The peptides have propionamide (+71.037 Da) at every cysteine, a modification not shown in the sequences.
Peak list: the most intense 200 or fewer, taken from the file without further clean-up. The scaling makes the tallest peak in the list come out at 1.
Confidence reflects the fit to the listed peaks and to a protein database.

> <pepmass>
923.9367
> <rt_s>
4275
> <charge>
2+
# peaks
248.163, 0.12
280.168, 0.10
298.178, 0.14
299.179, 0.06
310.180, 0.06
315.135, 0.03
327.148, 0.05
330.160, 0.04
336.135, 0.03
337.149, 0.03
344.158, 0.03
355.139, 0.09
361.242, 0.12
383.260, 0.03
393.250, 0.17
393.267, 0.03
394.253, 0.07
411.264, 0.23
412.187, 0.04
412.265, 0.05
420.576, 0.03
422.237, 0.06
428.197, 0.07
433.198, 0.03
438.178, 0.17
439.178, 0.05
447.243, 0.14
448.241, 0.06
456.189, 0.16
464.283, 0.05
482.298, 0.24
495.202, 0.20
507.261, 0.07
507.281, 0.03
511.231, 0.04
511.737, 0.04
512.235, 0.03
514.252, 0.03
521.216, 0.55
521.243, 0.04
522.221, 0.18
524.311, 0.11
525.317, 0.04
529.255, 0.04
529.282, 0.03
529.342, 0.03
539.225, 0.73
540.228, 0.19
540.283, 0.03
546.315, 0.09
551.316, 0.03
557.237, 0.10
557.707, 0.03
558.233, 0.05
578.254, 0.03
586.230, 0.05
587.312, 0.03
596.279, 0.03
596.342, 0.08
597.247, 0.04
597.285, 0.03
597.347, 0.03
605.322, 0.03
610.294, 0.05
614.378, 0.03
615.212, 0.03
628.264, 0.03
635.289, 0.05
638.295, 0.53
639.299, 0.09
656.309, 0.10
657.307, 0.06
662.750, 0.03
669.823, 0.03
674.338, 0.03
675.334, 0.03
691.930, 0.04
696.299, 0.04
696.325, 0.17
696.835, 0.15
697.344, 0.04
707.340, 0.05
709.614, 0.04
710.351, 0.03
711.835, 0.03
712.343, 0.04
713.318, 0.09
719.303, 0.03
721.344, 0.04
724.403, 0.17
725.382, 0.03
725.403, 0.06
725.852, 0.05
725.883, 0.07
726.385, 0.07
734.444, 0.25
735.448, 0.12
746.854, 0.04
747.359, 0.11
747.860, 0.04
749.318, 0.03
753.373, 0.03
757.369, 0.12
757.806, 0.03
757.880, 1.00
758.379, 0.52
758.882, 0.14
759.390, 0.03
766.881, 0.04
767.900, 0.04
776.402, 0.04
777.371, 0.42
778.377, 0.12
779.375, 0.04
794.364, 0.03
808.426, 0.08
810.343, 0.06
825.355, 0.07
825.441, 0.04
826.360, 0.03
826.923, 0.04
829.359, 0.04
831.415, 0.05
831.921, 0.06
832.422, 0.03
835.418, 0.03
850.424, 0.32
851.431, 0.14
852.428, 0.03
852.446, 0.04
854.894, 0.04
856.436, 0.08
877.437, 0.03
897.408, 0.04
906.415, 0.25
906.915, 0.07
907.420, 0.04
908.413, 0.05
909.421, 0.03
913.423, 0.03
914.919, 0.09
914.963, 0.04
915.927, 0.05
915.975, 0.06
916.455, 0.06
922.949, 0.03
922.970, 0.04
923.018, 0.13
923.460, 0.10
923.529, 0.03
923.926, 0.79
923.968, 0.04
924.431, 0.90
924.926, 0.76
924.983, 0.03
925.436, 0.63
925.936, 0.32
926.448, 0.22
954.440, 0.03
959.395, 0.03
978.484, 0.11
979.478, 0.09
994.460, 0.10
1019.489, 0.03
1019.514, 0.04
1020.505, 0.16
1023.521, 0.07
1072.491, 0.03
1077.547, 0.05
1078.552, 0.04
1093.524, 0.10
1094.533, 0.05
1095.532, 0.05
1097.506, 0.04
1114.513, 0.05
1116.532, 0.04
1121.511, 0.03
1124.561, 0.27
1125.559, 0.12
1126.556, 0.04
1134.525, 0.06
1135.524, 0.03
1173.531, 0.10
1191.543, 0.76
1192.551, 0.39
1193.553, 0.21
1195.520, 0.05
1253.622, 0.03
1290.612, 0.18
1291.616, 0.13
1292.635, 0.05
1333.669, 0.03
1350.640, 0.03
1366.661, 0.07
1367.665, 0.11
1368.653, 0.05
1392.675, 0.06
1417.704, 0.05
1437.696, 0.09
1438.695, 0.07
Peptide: [Gln->pyro-Glu]-QGWTTVGDLEGCVHYK - 99%
Chemical formula: C82H119N21O26S
Theoretical neutral mass: 1845.8356 Da
Precursor mass error: +12.6 ppm
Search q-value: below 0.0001
Source protein: Mitogen-activated protein kinase kinase kinase kinase 4 (MAP4K4, O95819)
Neutral mass: 1845.859 Da
Residues whose order the peaks leave open: Q1-W3, G11-V13, Y15-K16
Marked peaks:
mz,ion
310.18,y2
447.24,y3
777.37,y6
906.42,y7
1019.51,y8
1134.53,y9
1191.54,y10
596.28,y10++
1290.61,y11
696.33,y12++
746.85,y13++
355.14,b3
456.19,b4
557.24,b5
656.31,b6
713.32,b7
529.28,y4-NH3
1116.53,y9-H2O
1173.53,y10-H2O
438.18,b4-H2O
539.23,b5-H2O
638.30,b6-H2O
696.30,b7-NH3
810.34,b8-H2O
327.15,a3
914.92,precursor-H2O++
923.93,precursor++
439.18,b4-H2O 13C
448.24,y3 13C
540.23,b5-H2O 13C
639.30,b6-H2O 13C
657.31,b6 13C
778.38,y6 13C
779.38,y6 13C2
907.42,y7 13C
924.43,precursor++ 13C
924.93,precursor++ 13C2
925.44,precursor++ 13C3
1135.52,y9 13C
1192.55,y10 13C
1193.55,y10 13C2
1291.62,y11 13C

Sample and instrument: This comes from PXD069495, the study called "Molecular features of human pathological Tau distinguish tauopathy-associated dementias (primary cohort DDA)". The sample was prepared from Homo sapiens. Conditions of this sample: material: cerebral cortex; clinical group: chronic traumatic encephalopathy; extract: sarkosyl-insoluble fraction. Proteolytic enzyme: trypsin. The instrument was timsTOF Pro.